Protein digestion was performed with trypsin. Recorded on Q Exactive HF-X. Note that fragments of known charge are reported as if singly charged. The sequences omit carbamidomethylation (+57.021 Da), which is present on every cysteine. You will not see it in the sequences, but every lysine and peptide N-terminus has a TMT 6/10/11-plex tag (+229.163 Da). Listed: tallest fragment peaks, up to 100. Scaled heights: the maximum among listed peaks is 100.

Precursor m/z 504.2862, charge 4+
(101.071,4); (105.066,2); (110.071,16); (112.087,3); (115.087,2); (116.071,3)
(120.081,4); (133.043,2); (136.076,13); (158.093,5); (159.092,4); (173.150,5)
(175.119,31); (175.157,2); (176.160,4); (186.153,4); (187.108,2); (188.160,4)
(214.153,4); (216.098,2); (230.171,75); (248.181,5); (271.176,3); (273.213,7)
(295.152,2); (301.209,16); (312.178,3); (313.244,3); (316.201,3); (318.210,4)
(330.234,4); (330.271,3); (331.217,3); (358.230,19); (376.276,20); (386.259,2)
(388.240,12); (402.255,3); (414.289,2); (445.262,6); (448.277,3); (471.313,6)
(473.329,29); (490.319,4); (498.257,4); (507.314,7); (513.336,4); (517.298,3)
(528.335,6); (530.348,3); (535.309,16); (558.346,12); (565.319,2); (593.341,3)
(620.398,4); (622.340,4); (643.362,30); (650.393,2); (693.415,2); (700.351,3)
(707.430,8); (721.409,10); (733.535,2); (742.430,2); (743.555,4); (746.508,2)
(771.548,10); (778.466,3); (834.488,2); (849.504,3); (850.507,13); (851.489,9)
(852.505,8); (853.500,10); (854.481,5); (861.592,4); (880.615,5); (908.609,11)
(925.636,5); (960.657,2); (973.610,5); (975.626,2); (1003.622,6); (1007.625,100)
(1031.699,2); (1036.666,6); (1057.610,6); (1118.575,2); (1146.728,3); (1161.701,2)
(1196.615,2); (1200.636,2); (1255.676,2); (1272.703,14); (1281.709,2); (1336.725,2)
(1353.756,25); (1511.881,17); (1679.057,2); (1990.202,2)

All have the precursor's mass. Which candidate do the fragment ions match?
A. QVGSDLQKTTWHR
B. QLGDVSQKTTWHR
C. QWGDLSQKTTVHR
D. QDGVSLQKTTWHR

(B)

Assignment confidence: 99%
Marked peaks:
  101.071 immonium Q
  110.071 immonium H
  112.087 immonium R-17
  158.093 y1-17
  159.092 immonium W
  175.119 y1
  230.171 intact tag
  295.152 y2-17
  312.178 y2
  330.234 a1
  358.230 b1
  471.313 b2
  498.257 y3
  528.335 b3
  593.341 y7^2
  643.362 b4
  700.351 y5
  742.430 b5
  1057.610 y6
  1255.676 y8-17
  1272.703 y8
  1353.756 y9-18